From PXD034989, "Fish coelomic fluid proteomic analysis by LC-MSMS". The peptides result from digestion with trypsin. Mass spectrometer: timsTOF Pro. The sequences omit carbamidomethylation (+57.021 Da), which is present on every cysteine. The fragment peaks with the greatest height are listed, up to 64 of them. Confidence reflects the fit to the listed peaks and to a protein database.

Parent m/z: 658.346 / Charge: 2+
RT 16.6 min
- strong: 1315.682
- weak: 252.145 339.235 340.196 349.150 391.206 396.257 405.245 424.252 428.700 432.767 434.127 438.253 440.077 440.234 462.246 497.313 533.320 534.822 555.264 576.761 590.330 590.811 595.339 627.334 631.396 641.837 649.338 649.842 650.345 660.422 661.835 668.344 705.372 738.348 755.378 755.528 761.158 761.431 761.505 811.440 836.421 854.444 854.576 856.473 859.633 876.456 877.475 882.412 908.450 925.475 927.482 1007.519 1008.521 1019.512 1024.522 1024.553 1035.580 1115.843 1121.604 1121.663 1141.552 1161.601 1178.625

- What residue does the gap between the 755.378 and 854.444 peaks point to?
  gap=99.066; residue=valine (V); residue mass=99.068

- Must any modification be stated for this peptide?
  No, there is none to report.

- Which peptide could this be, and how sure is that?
  1. HGPVAVSIDAGHR (99%)

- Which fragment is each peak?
  b4 = 391.206, y4 = 440.234, b5 = 462.246, y5 = 555.264, precursor-H2O^2 = 649.338, precursor-NH3^2 = 649.842, y6-H2O = 650.345, y6 = 668.344, y7-NH3 = 738.348, y7 = 755.378, b8 = 761.431, y8 = 854.444, b9 = 876.456, y9-NH3 = 908.450, y9 = 925.475, y10-NH3 = 1007.519, y10-NH3+i = 1008.521, y10 = 1024.553, y11 = 1121.604, y12-NH3 = 1161.601, y12 = 1178.625, precursor = 1315.682

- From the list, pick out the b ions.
  b4, b5, b8 and b9.

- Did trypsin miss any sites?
  No.

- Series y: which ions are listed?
  y4, y5, y6, y7, y8, y9, y10, y11 and y12.